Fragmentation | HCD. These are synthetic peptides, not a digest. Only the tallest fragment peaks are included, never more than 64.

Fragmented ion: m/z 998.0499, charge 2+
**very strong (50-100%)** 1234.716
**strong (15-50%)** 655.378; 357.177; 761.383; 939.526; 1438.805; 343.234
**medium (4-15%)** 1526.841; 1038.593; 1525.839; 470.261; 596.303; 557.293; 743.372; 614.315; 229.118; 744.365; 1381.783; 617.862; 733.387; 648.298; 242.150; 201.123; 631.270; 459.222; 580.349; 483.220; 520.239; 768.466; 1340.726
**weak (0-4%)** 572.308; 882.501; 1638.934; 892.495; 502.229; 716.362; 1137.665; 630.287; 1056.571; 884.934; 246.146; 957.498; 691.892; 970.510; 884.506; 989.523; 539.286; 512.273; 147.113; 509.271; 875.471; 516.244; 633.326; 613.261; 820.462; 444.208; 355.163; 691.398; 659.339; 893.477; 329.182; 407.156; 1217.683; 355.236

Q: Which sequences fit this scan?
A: DLQLSGFPVVGNLPSQPVK
Chance of being right: 99%
Alternative assignments: none in contention

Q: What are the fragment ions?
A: 1234.716: y12, 655.378: y6, 357.177: b3, 761.383: b7, 939.526: y9, 1438.805: y14, 343.234: y3, 1526.841: y15 iso1, 1038.593: y10, 1525.839: y15, 470.261: b4, 596.303: b6-H2O, 557.293: b5, 743.372: b7-H2O, 614.315: b6, 229.118: b2, 1381.783: y13, 617.862: y12++, 733.387: a7, 242.150: internal LQ, 201.123: a2, 580.349: internal PVVGNL, 768.466: y7, 1340.726: b13, 882.501: y8, 1638.934: y16, 1137.665: y11, 1056.571: b10, 957.498: b9, 539.286: b5-H2O, 147.113: y1, 509.271: internal PSQPV, 691.398: y13++, 329.182: a3, 1217.683: y12-NH3, 355.236: internal LQL

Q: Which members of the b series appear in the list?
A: b2, b3, b4, b5, b6, b7, b9, b10 and b13.

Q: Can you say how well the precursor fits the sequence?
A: Theory gives m/z 998.0491; the error is then +0.8 ppm.